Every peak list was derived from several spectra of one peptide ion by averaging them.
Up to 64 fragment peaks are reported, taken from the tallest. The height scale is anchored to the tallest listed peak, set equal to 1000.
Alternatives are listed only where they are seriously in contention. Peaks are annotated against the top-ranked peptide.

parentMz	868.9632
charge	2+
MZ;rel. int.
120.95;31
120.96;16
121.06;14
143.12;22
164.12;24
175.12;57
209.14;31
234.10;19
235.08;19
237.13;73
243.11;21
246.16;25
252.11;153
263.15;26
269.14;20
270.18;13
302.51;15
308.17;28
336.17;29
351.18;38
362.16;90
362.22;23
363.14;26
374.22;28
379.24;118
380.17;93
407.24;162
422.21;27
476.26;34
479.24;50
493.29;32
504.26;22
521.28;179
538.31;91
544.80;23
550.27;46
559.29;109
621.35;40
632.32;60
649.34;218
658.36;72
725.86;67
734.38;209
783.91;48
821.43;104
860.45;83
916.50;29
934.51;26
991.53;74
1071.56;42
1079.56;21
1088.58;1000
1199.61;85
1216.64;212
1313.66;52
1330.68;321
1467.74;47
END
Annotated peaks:
* 1088.58 = y10
* 1330.68 = y12
* 649.34 = b6
* 1216.64 = y11
* 734.38 = y13^2+
* 521.28 = b5
* 407.24 = b4
* 252.11 = HN internal
* 379.24 = a4
* 559.29 = y5
* 821.43 = y7
* 380.17 = HNQ internal
* 1199.61 = y11-NH3
* 860.45 = parent-NH3^2+
* 991.53 = y9
* 237.13 = VH internal
* 658.36 = y6
* 725.86 = y13-NH3^2+
* 632.32 = b6-NH3
* 175.12 = y1
* 1313.66 = y12-NH3
* 479.24 = VHNQ internal
* 783.91 = y14^2+
* 1467.74 = y13
* 1071.56 = y10-NH3
* 621.35 = a6
* 351.18 = VHN internal
* 493.29 = a5
* 209.14 = VH-CO internal
* 916.50 = b9
* 308.17 = AVH internal
* 374.22 = y3
* 422.21 = AVHN internal
* 934.51 = y8
* 246.16 = y2
* 544.80 = y10^2+
* 504.26 = b5-NH3
* 143.12 = a2
* 243.11 = NQ internal
* 1079.56 = b10
* 270.18 = b3
Putative peptide: VAVHNQPGLYVGQQAR (confidence 99%)
Modified residues: none
Elemental formula: C76H121N25O22
Calculated mass: 1735.9118 Da
Protein match: Outer membrane protein Slp (slp, P37194)
Location: 39-54
Order taken from the database: V1-A2, G12-Q13

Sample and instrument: The sample was taken from Escherichia coli. Fragmentation | HCD.